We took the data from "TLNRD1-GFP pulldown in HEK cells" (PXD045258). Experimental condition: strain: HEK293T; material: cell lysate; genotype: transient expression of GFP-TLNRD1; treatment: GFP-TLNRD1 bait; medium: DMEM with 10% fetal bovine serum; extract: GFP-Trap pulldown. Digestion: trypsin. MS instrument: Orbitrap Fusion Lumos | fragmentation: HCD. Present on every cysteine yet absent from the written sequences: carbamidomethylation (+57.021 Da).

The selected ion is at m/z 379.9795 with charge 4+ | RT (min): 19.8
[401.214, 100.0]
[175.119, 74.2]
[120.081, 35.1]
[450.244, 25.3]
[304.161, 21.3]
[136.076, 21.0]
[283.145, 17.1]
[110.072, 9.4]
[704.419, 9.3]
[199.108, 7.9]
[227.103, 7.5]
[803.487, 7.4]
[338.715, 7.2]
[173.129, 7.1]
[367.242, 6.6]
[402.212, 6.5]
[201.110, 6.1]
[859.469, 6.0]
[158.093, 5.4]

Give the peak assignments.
{"175.119": "y(1)", "304.161": "y(2)", "401.214": "y(3)", "201.110": "y(3)++", "367.242": "b(3)", "704.419": "b(6)", "803.487": "b(7)", "158.093": "y(1)-NH3", "199.108": "internal PE-CO", "227.103": "internal PE", "110.072": "immonium H"}

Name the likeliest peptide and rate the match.
RPLHTVVLSLPER
Confidence: almost certain, 99%

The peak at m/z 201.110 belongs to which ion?
m/z 201.110 represents y(3)++, namely the last 3 residues (PER), charge 2+.

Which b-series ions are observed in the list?
b3, b6 and b7.

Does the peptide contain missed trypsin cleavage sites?
Missed sites: 0.